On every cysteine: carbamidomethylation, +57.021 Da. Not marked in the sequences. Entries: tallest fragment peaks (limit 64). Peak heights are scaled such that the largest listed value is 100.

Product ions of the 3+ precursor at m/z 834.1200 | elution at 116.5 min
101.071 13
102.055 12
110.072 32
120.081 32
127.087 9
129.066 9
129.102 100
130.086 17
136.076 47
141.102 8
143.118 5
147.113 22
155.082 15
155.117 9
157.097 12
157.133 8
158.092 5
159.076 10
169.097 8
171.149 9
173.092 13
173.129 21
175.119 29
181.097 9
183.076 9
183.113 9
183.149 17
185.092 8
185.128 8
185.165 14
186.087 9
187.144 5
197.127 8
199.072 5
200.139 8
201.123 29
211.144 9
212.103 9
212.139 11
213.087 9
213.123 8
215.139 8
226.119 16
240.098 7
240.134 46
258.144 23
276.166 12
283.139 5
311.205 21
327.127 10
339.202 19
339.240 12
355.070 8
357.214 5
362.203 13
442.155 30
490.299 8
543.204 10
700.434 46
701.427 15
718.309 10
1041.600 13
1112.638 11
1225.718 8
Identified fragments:
147.113	y1
362.203	y3
490.299	y4
700.434	y6
1041.600	y10
1112.638	y11
1225.718	y12
157.097	b2
258.144	b3
357.214	b4
130.086	y1-NH3
173.092	y3-NH3 2+
240.134	b3-H2O
339.202	b4-H2O
129.102	a2
129.066	internal AG
157.133	internal IA-CO
158.092	internal GQ-CO
159.076	internal GT
173.129	internal TV-CO
183.113	internal TV-H2O
183.149	internal PL-CO
185.092	internal PD-CO
185.128	internal IA
186.087	internal GQ
197.127	internal VP
201.123	internal TV
211.144	internal PL
213.087	internal PD
327.127	internal PDN
339.240	internal PLK
442.155	internal PDND
101.071	immonium Q
136.076	immonium Y
Leading candidate: VGTVVTPDNDIYIAGGQVPLKNTK with an M+1 precursor - 85%
Modified residues: none
Formula: C111H183N29O36
Theoretical neutral mass: 2498.3381 Da
Bonds covered: 10 of 23
From protein: Kelch repeat and BTB domain-containing protein 2 (KBTBD2, Q8IY47)
Residues: 308-331
Taxon: Homo sapiens
Neutral mass: 2499.338 Da (M+1 peak)

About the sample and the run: Organism(s): Homo sapiens. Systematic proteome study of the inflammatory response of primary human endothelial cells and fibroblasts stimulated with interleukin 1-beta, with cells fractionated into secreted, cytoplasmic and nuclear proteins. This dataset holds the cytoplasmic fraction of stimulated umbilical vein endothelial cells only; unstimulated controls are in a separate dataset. Recorded for this sample: strain: HUVEC (primary human umbilical vein endothelial cells); material: endothelial cells; treatment: interleukin 1-beta; extract: cytoplasmic fraction; method: Q Exactive, data-dependent acquisition, label-free. Digestion was done with trypsin. Precursor fragmentation: HCD.